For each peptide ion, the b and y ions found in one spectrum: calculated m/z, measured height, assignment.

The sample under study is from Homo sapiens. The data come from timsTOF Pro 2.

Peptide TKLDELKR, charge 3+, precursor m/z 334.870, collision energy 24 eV
m=416.298;h=55[y3]  m=458.261;h=28[b4]  m=545.341;h=53[y4]
m=587.304;h=49[b5]  m=660.367;h=100[y5]  m=773.452;h=24[y6]

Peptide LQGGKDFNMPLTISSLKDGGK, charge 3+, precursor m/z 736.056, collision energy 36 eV
m=396.217;h=37[y8 2+]  m=430.717;h=25[b8 2+]  m=452.759;h=50[y9 2+]
m=496.237;h=33[b9 2+]  m=503.282;h=23[y10 2+]  m=504.278;h=22[y5]
m=608.351;h=72[y12 2+]  m=617.362;h=25[y6]  m=704.394;h=40[y7]
m=746.383;h=36[b7]  m=791.426;h=69[y8]  m=904.510;h=47[y9]
m=991.467;h=100[b9]  m=1005.557;h=10[y10]  m=1215.694;h=23[y12]

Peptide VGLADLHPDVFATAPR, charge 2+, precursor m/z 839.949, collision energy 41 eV
m=270.181;h=37[b3]  m=272.172;h=46[y2]  m=341.218;h=38[b4]
m=343.209;h=54[y3]  m=444.257;h=10[y4]  m=456.245;h=30[b5]
m=515.294;h=54[y5]  m=569.329;h=20[b6]  m=662.362;h=76[y6]
m=706.388;h=51[b7]  m=761.430;h=49[y7]  m=918.468;h=33[b9]
m=973.510;h=100[y9]  m=1017.536;h=11[b10]  m=1110.569;h=78[y10]
m=1164.605;h=10[b11]  m=1223.653;h=41[y11]  m=1235.642;h=34[b12]
m=1336.690;h=12[b13]  m=1338.680;h=28[y12]  m=1407.727;h=34[b14]
m=1409.717;h=11[y13]

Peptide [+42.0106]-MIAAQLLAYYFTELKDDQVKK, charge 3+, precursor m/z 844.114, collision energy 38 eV
m=287.142;h=53[b2]  m=358.180;h=69[b3]  m=429.217;h=51[b4]
m=502.335;h=26[y4]  m=557.275;h=13[b5]  m=670.359;h=58[b6]
m=732.389;h=12[y6]  m=757.398;h=42[y12 2+]  m=783.443;h=39[b7]
m=838.930;h=47[y13 2+]  m=854.480;h=35[b8]  m=860.484;h=48[y7]
m=874.449;h=53[y14 2+]  m=930.991;h=100[y15 2+]  m=973.568;h=37[y8]
m=987.533;h=46[y16 2+]  m=1051.562;h=21[y17 2+]  m=1087.081;h=99[y18 2+]
m=1102.610;h=28[y9]  m=1122.599;h=46[y19 2+]  m=1350.726;h=26[y11]
m=1676.853;h=10[y13]